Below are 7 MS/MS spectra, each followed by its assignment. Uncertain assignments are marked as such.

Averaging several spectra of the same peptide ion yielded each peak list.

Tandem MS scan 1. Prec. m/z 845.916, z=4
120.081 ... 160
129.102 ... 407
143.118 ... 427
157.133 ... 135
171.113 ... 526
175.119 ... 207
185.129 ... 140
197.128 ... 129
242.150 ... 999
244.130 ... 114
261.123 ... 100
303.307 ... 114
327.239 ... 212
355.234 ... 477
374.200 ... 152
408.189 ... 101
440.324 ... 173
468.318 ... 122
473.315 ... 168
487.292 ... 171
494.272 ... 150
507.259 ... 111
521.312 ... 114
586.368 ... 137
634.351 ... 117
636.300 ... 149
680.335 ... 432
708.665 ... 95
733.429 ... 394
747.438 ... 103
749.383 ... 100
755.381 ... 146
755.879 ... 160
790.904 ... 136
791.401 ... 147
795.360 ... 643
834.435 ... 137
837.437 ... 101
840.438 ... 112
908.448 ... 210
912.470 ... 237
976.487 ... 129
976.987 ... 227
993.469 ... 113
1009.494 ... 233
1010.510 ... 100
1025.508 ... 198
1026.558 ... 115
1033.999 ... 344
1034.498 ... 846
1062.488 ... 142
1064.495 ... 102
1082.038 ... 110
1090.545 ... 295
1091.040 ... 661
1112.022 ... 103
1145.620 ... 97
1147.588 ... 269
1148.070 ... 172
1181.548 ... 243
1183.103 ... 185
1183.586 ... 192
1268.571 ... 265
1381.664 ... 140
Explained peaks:
408.189 → y4
507.259 → y5 +V
636.300 → y6 +E
749.383 → y7 +L
993.469 → y9 +DE
1064.495 → y10 +A
244.130 → b2 +DK
129.102 → y1-H2O
1009.494 → y19-H2O++
840.438 → b8-H2O
908.448 → b16-NH3++
Suggested sequence: DKLTAITDWTAENVHHAIQATADELEVGM(ox)GK (good, 90%)
Chemical formula: C145H230N40O51S; Theoretical neutral mass: 3379.6354 Da

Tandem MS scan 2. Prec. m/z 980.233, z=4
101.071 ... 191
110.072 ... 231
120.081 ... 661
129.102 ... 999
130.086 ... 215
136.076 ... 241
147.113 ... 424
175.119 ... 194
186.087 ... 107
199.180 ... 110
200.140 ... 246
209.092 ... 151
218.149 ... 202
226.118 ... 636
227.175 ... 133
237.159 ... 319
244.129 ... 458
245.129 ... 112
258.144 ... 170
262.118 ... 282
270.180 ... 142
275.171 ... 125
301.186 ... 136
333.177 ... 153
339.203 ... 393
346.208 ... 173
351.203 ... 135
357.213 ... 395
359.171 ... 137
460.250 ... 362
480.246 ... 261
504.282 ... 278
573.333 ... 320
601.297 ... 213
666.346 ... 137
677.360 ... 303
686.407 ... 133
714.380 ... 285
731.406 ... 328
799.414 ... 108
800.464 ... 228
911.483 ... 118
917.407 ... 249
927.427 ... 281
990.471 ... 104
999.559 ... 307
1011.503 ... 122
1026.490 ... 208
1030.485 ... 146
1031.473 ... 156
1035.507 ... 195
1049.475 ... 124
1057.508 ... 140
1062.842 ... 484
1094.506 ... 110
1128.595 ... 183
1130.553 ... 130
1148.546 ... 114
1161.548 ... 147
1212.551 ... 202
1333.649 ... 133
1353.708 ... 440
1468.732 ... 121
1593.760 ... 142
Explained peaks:
147.113 → y1 +K
275.171 → y2 +Q
346.208 → y3 +A
460.250 → y4 +N
573.333 → y5 +I
800.464 → y7 +NI
999.559 → y9 +AQ
1128.595 → y10 +E
1353.708 → y12 +PQ
677.360 → y12++
1468.732 → y13 +D
244.129 → b2 +DK
357.213 → b3 +L
504.282 → b4 +F
731.406 → b6 +NL
990.471 → b16++
1161.548 → b19++ +WGV
129.102 → y1-H2O
130.086 → y1-NH3
258.144 → y2-NH3
911.483 → y8-NH3
226.118 → b2-H2O
339.203 → b3-H2O
601.297 → b5-NH3
714.380 → b6-NH3
186.087 → NA internal
199.180 → II-CO internal
227.175 → II internal
245.129 → PF internal
262.118 → FN internal
359.171 → PFN internal
101.071 → Imm-Q
110.072 → Imm-H
120.081 → Imm-F
Suggested sequence: DKLFNLPFNMN(deam)TFHQMWGVKDPQEAQNIINAQK (tentative, 50%); DKLFNLPFN(deam)MNTFHQMWGVKDPQEAQNIINAQK (tentative, 45%)
Species: Escherichia coli

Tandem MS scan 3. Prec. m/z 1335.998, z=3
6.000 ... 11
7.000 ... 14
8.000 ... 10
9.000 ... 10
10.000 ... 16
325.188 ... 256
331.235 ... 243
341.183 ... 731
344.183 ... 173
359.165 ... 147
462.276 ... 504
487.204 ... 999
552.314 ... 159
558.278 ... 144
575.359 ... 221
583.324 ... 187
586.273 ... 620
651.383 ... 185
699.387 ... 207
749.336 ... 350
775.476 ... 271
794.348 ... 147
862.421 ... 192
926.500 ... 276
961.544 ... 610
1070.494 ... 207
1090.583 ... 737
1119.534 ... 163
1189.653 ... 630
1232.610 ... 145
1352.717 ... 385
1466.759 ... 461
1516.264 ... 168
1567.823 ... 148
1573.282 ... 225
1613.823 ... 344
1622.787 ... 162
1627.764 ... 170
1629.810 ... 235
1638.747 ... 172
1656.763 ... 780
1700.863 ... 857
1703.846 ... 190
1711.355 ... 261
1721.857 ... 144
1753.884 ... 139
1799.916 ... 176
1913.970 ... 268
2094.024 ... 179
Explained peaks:
331.235 → y3 +ALK
462.276 → y4 +M
575.359 → y5 +I
775.476 → y7 +SL
961.544 → y9 +GE
1090.583 → y10 +E
1189.653 → y11 +V
1352.717 → y12 +Y
1466.759 → y13 +N
1613.823 → y14 +F
1700.863 → y15 +S
1799.916 → y16 +V
1913.970 → y17 +N
487.204 → b4
586.273 → b5 +V
749.336 → b6 +Y
862.421 → b7 +L
558.278 → a5
325.188 → PNI internal
552.314 → PNILN internal
651.383 → PNILNV internal
Suggested sequence: DIEEVYLNGDLEHGAPNILNVSFNYVEGESLIMALK (good, 90%)
Chemical formula: C179H277N43O59S; Theoretical neutral mass: 4004.9717 Da; Species: Escherichia coli

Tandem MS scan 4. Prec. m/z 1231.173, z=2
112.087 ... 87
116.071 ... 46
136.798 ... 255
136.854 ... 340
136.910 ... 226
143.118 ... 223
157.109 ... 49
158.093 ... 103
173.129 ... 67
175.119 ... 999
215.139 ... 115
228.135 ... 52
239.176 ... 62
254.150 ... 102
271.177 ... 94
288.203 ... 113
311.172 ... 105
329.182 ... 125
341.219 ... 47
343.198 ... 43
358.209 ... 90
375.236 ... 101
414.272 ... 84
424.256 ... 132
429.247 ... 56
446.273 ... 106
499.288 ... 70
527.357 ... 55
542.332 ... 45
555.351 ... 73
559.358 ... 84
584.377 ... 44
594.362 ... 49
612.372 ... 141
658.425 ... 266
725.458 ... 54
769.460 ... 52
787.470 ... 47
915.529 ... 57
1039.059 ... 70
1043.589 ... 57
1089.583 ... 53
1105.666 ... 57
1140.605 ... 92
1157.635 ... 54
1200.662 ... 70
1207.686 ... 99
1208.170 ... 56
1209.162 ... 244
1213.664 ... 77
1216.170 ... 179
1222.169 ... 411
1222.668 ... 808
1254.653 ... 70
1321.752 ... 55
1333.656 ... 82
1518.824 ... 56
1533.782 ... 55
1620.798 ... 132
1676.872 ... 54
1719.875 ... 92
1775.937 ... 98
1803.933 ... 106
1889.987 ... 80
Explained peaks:
175.119 → y1 +R
288.203 → y2 +L
375.236 → y3 +S
446.273 → y4 +A
559.358 → y5 +L
658.425 → y6 +V
1039.059 → y20++
1089.583 → y21++ +T
555.351 → b6
612.372 → b7 +G
725.458 → b8 +I
1803.933 → b18
157.109 → y1-H2O
158.093 → y1-NH3
271.177 → y2-NH3
358.209 → y3-NH3
429.247 → y4-NH3
542.332 → y5-NH3
1333.656 → y12-NH3
1620.798 → y15-NH3
1719.875 → y16-NH3
1889.987 → y18-NH3
424.256 → b5-H2O
594.362 → b7-H2O
143.118 → a2
527.357 → a6
584.377 → a7
1775.937 → a18
1222.169 → precursor-H2O++
1222.668 → precursor-NH3++
215.139 → IT internal
228.135 → GLG internal
329.182 → TGLG internal
341.219 → GLGI internal
112.087 → Imm-R-NH3
Suggested sequence: AVITGLGIVSSIGNNQQEVLASLR with a sodium ion in place of a proton (+21.982 Da) (unlocalised) (good, 90%)
Species: Escherichia coli

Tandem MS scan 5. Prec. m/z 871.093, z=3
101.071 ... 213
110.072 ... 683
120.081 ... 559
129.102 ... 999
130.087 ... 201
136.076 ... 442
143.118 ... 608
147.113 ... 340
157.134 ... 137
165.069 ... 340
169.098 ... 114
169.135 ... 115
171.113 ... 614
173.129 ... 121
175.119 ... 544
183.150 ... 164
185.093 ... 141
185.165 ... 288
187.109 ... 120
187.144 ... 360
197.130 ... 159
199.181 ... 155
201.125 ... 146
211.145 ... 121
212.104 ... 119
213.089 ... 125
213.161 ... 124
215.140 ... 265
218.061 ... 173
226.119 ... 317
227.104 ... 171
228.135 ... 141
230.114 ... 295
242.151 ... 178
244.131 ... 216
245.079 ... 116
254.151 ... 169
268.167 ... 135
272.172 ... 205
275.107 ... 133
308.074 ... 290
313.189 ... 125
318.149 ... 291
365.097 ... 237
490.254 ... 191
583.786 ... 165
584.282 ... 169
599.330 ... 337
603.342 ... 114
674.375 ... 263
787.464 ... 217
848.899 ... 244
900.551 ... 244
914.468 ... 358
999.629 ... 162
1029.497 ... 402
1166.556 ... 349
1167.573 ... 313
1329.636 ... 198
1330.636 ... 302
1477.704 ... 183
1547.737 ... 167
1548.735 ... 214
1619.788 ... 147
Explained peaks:
147.113 → y1 +K
490.254 → y4 +DEV
603.342 → y5 +L
674.375 → y6 +A
787.464 → y7 +L
900.551 → y8 +L
999.629 → y9 +V
244.131 → b2 +DK
129.102 → y1-H2O
130.087 → y1-NH3
226.119 → b2-H2O
227.104 → b2-NH3
313.189 → a3
101.071 → Imm-Q
136.076 → Imm-Y
Suggested sequence: DKPSYGM(ox)ATDMQGN(deam)VVLLALDEVK (tentative, 45%); DKPSYGMATDM(ox)QGN(deam)VVLLALDEVK (tentative, 40%)
Species: Escherichia coli

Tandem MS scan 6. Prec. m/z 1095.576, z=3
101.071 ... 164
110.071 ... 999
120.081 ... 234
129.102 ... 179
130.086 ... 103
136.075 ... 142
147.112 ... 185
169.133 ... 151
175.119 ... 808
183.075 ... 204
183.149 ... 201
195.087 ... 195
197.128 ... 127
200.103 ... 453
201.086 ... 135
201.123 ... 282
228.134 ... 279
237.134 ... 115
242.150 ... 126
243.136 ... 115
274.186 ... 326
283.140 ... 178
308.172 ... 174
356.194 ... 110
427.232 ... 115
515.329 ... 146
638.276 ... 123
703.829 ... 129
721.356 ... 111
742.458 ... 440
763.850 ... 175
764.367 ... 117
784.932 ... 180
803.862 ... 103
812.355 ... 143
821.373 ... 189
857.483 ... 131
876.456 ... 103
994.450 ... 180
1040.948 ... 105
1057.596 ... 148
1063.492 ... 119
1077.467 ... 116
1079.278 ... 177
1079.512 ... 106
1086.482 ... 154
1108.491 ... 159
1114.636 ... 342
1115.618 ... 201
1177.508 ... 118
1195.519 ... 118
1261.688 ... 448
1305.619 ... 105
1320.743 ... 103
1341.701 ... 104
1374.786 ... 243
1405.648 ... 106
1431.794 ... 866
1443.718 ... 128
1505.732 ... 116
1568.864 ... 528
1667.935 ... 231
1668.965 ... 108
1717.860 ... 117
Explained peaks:
175.119 → y1 +R
515.329 → y5
742.458 → y7 +NL
857.483 → y8 +D
1057.596 → y10 +SL
1114.636 → y11 +G
1261.688 → y12 +F
1374.786 → y13 +L
1431.794 → y14 +G
1568.864 → y15 +H
784.932 → y15++
1667.935 → y16 +V
200.103 → b2 +AQ
994.450 → b9
1108.491 → b10 +N
1195.519 → b11 +S
1405.648 → b13 +PI
183.075 → b2-NH3
283.140 → b3-H2O
1177.508 → b11-H2O
638.276 → b12-NH3++
195.087 → HG internal
201.123 → SL internal
228.134 → NL internal
237.134 → VH internal
308.172 → HGL internal
101.071 → Imm-Q
110.071 → Imm-H
120.081 → Imm-F
1668.965 → y16 M+1
Suggested sequence: AQTAQN(deam)QHNNSPIVLVHGLFGSLDNLGVLAR (tentative, 50%); AQTAQNQHN(deam)NSPIVLVHGLFGSLDNLGVLAR (tentative, 40%); AQTAQNQHNN(deam)SPIVLVHGLFGSLDNLGVLAR (speculative, 10%)
Species: Escherichia coli

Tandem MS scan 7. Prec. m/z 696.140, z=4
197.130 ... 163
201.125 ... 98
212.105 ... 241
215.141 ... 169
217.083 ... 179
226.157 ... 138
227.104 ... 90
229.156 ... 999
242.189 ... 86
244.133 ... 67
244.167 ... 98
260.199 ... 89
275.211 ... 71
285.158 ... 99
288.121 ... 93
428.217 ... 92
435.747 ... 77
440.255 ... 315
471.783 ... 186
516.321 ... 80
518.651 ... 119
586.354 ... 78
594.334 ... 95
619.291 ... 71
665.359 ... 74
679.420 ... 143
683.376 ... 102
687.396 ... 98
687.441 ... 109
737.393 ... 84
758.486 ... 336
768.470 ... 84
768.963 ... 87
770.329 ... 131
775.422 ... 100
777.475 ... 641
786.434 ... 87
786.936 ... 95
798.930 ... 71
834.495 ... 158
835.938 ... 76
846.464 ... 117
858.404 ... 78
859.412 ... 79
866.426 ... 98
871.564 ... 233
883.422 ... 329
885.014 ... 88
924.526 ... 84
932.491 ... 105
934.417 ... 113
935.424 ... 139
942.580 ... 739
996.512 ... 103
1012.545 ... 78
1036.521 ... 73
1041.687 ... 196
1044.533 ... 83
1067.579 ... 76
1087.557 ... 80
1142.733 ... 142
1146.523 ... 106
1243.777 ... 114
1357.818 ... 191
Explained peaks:
275.211 → y2 +KK
687.441 → y6
758.486 → y7 +A
871.564 → y8 +I
1041.687 → y10 +VA
1142.733 → y11 +T
1243.777 → y12 +T
1357.818 → y13 +N
679.420 → y13++
777.475 → y15++ +PV
518.651 → y15+++
834.495 → y16++ +N
885.014 → y17++ +T
1012.545 → b19++
768.470 → y15-H2O++
768.963 → y15-NH3++
770.329 → b7-NH3
883.422 → b8-NH3
996.512 → b9-NH3
197.130 → PV internal
201.125 → TV internal
212.105 → NP internal
215.141 → IT internal
226.157 → PK internal
242.189 → LK internal
Suggested sequence: C(cam)PKAC(cam)IGIITNPVNTTVAIAAEVLKK (good, 90%)
Chemical formula: C122H213N33O36S2; Theoretical neutral mass: 2780.5292 Da; Species: Escherichia coli

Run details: Biological source: Escherichia coli. Fragmentation method: HCD.